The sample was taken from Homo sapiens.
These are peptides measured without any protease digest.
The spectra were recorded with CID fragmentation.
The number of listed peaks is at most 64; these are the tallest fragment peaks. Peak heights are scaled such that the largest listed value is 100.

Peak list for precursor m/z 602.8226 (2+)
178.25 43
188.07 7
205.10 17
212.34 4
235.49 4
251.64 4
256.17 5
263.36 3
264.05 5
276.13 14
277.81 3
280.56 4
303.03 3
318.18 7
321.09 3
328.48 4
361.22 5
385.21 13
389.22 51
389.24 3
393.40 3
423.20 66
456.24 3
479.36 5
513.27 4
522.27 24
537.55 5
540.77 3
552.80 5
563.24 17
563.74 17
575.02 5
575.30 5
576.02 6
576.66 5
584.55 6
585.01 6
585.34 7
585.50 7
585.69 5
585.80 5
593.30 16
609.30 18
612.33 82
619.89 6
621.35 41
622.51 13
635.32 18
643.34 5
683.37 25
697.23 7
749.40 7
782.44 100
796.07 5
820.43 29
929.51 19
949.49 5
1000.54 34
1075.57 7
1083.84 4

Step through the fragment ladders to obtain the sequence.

The precursor at m/z 602.8226, charge 2+, has a neutral mass of 1203.631 Da.

y series | from C-terminus | start H2O + H+ (19.018):
y1 205.10: +186.08 = W
y2 276.13: +71.03 = A
y3 423.20: +147.07 = F
y4 522.27: +99.07 = V
y 749.40: +227.13 = a gap consistent with A + R, or L/I + N, or Q + V
y 820.43: +71.03 = A
From the end of the y ladder to the whole peptide (MH+): 384.21 = a gap of unknown composition

The b ladder begins at 1.007 (a proton) and is read from the N-terminus:
b 256.17: +255.16 = a gap consistent with R + V
b 385.21: +129.04 = E
b 456.24: +71.03 = A
b 513.27: +57.03 = G
b 612.33: +99.06 = V
b 683.37: +71.04 = A
b 782.44: +99.07 = V
b 929.51: +147.07 = F
b 1000.54: +71.03 = A
Delta (MH+ - H2O - last b): 186.09 = W

Result: {255.16}EAGVAVFAW, incomplete where a mass is shown.

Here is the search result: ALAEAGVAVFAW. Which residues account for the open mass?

ALA weighs 255.158, for the gap of 255.16.
The whole peptide comes to 1203.629 Da, against 1203.631 measured.

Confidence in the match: confident
Fragment assignments: b9 782.44, b7 612.33, y3 423.20, int. AVFA 389.22, b11 1000.54, y8 820.43, b8 683.37, y4 522.27, b10 929.51, y1 205.10, y2 276.13, b4 385.21, y7 749.40, int. AVF 318.18, b3 256.17, b6 513.27, b5 456.24